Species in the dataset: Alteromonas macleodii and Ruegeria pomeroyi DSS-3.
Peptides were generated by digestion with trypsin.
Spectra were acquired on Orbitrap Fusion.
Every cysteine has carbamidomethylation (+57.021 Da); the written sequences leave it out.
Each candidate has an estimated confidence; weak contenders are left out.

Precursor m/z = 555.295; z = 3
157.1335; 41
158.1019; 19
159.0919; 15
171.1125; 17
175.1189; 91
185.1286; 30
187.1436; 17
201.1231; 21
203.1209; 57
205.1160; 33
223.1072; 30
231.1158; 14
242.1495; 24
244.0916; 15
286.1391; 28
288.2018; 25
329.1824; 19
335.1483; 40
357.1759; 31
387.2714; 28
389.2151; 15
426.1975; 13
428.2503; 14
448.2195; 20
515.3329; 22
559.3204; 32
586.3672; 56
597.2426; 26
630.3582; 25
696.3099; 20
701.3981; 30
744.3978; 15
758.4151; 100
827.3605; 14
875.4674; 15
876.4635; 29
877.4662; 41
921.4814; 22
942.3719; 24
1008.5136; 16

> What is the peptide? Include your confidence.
{"LQDVSLSYGDAQVLR": "99%"}

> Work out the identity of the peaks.
758.42 y7+; 175.12 y1+; 586.37 y5+; 357.18 b3+; 701.40 y6+; 387.27 y3+; 288.20 y2+; 242.15 b2+; 921.48 y8+; 515.33 y4+; 201.12 internal-SL; 329.18 a3+; 1008.51 y9+; 244.09 internal-QD